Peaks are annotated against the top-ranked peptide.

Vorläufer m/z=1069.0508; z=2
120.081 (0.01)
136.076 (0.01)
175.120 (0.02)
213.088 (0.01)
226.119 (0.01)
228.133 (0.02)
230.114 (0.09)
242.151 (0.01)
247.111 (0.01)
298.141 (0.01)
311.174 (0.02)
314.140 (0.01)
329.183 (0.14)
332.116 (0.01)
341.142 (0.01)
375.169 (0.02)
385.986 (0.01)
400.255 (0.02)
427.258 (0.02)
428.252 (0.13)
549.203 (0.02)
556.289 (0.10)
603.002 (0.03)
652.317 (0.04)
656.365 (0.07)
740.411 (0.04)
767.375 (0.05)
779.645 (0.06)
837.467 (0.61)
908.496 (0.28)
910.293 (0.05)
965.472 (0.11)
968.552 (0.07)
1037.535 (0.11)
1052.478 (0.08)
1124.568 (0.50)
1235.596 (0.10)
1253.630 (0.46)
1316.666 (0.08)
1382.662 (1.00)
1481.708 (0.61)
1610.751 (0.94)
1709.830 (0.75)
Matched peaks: y12 (1382.662) | y14 (1610.751) | y15 (1709.830) | y7 (837.467) | y13 (1481.708) | y10 (1124.568) | y11 (1253.630) | y8 (908.496) | b3 (329.183) | b4 (428.252) | y9 (1037.535) | y4 (556.289) | y11-H2O (1235.596) | b2 (230.114) | b6 (656.365) | y6 (740.411) | a4 (400.255) | y1 (175.120) | b3-H2O (311.174) | int. VVVE (427.258) | int. QV (228.133) | Imm-F (120.081) | int. EAP (298.141) | b2-NH3 (213.088)
Proposed sequence: TQVVVEVEESEAPALSFFR
Confidence in the match: very high
PTMs: none
Chemical formula: C96H149N23O32
Calculated monoisotopic mass: 2136.0739 Da
Organism: Toxoplasma gondii
Measured neutral mass: 2136.087 Da
Residues whose order the peaks leave open: T1-Q2, A14-L15, S16-F18

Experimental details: The study covers Homo sapiens and Toxoplasma gondii RH. The sample: strain: RH AP2XII-1 mAID / AP2XI-2 mAID; material: infected human foreskin fibroblast cells; genotype: AP2XII-1 and AP2XI-2 conditional double knockdown (auxin-inducible degron); treatment: indole-3-acetic acid (AP2 depletion); time: 48 h; medium: DMEM with 10% fetal bovine serum. Cleaved with trypsin. Spectra were acquired on Q Exactive HF.